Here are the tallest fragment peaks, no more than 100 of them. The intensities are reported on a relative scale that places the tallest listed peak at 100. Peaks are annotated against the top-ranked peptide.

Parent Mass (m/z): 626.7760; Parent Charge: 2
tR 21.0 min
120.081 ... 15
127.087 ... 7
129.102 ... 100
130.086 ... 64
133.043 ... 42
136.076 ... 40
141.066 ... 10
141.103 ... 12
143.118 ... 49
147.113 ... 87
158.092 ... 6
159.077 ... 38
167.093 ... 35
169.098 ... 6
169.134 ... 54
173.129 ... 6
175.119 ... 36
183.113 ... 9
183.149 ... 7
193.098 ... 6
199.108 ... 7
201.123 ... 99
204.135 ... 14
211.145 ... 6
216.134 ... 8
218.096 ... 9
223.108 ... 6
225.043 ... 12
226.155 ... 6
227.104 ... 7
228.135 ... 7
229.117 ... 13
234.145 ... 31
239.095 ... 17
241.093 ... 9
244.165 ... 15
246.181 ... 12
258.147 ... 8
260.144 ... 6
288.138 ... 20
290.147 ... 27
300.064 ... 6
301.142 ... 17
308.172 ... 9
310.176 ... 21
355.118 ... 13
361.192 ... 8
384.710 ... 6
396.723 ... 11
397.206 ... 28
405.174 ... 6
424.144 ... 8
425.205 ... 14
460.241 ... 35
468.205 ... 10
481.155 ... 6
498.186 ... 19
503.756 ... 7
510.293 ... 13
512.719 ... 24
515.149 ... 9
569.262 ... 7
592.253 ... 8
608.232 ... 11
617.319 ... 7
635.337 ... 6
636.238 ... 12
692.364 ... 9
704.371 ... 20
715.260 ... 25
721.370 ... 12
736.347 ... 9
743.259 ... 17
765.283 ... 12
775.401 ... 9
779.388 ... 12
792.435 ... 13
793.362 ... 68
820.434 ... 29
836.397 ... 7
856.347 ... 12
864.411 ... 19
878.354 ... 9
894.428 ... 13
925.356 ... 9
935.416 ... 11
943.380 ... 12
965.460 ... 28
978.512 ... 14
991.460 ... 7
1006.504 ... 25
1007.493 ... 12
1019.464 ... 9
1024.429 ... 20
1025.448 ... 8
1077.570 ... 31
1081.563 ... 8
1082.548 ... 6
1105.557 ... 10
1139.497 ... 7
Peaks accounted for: y1 +K 147.113, y2 +Y 310.176, y3 +S 397.206, y4 +L 510.293, y5 +H(cam) 704.371, y6 +C(cam) 864.411, y7 +C(cam) 1024.429, y7^2 512.719, y8^2 +L 569.262, b2 +DL 229.117, b5 +C(cam)C(cam)H(cam) 743.259, b6 +L 856.347, b7 +S 943.380, y1-H2O 129.102, y1-NH3 130.086, b7-H2O 925.356, a2 201.123, a5 715.260, internal-C(cam)H(cam)L 468.205, internal-C(cam)C(cam)H(cam) 515.149, C(cam) immonium 133.043, Y immonium 136.076
Peptide matches: {"DLC(cam)C(cam)H(cam)LSYK": 0.90}
Calculated monoisotopic mass: 1251.5376 Da | Intensity explained: 38% | Bonds covered: 8 of 8 | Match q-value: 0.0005

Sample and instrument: Protease used: trypsin. How were the spectra acquired? On Q Exactive HF, using HCD.